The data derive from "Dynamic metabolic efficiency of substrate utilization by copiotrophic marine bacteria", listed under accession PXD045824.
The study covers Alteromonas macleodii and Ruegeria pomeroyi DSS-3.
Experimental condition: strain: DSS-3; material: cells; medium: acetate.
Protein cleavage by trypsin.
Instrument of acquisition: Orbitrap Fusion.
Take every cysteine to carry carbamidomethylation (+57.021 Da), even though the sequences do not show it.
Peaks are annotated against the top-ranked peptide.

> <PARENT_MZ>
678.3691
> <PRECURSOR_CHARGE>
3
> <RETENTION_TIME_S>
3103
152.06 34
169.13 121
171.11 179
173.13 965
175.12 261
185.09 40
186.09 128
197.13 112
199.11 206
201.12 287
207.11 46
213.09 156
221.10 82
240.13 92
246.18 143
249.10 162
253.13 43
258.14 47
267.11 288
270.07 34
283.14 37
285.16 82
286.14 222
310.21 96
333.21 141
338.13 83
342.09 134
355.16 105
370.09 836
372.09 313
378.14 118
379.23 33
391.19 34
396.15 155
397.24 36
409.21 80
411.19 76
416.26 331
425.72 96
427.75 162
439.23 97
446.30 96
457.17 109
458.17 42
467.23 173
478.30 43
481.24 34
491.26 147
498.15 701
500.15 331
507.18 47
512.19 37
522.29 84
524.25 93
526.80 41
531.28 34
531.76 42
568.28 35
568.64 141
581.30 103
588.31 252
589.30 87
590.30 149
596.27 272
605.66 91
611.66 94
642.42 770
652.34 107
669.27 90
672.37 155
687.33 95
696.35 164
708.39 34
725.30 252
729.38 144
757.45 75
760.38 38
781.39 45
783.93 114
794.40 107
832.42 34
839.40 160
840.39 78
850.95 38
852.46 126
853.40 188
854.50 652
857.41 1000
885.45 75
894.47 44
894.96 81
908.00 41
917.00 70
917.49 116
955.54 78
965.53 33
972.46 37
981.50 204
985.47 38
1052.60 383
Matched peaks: y2 at 246.18, y3 at 333.21, y4 at 446.30, y6 at 642.42, y7 at 757.45, y7^2 at 379.23, y8 at 854.50, y8^2 at 427.75, y9 at 955.54, y10 at 1052.60, y10^2 at 526.80, y14^2 at 783.93, y15^2 at 852.46, y16^2 at 917.00, y16^3 at 611.66, b2 at 201.12, b4 at 467.23, b5 at 596.27, b6 at 725.30, b7 at 853.40, b8 at 981.50, b8^2 at 491.26, b10^2 at 590.30, b12^2 at 696.35, b14^2 at 794.40, b15^2 at 850.95, b16^2 at 894.47, y16-H2O^2 at 908.00, b10-H2O^2 at 581.30, b12-H2O^2 at 687.33, b16-H2O^2 at 885.45, a2 at 173.13, a4 at 439.23, prec-H2O^3 at 672.37, int(PV-CO) at 169.13, int(PT-CO) at 171.11, int(PD-CO) at 185.09, int(PV) at 197.13, int(PT) at 199.11, int(PD) at 213.09, int(EK-H2O) at 240.13, int(EH-H2O) at 249.10, int(EK) at 258.14, int(EH) at 267.11, int(PVL) at 310.21, int(EHE-H2O) at 378.14, int(EHE) at 396.15, int(PVLS) at 397.24, int(PDPV) at 409.21, int(PTPD) at 411.19, int(PDPVL) at 522.29, int(HEEK) at 524.25
Rank 1: SIEHEEKKPTPDPVLSVK (very high, 99%)
Monoisotopic mass: 2032.0841 Da
Precursor error: +0.7 ppm
Share of listed intensity explained: 55%
Precursor neutral mass: 2032.085 Da